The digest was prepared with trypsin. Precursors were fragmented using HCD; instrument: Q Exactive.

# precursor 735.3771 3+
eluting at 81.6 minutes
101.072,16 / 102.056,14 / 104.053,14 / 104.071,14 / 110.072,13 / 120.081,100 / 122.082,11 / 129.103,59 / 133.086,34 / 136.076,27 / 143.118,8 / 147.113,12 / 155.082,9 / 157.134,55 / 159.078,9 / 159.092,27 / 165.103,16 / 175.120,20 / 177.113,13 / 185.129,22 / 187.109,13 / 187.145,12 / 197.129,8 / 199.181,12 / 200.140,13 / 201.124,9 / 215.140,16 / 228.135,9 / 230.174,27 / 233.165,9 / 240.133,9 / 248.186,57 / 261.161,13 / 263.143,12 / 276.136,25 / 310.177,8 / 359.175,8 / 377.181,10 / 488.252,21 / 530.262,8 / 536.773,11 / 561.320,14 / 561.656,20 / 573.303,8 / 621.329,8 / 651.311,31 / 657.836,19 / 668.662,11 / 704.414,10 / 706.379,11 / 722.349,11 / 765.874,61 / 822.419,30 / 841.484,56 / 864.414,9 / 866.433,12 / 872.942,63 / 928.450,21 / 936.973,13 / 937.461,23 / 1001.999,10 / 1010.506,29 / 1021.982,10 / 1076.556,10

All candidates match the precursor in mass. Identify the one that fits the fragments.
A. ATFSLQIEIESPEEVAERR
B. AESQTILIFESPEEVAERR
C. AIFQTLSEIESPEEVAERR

Answer: C
Matched b and y ions per candidate: 4 for A, 2 for B and 9 for C.

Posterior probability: 0.99
Identified fragments: 120.081 [immonium F]; 872.942 [y15++]; 765.874 [y13++]; 157.134 [a2]; 822.419 [y14++]; 1010.506 [y17++]; 185.129 [b2]; 928.450 [y16-NH3++]; 175.120 [y1]; 657.836 [y11++]; 101.072 [immonium Q]; 102.056 [immonium E]; 936.973 [y16++]; 536.773 [y9++]; 377.181 [internal FQT]; 1001.999 [y17-NH3++]; 359.175 [internal FQT-H2O]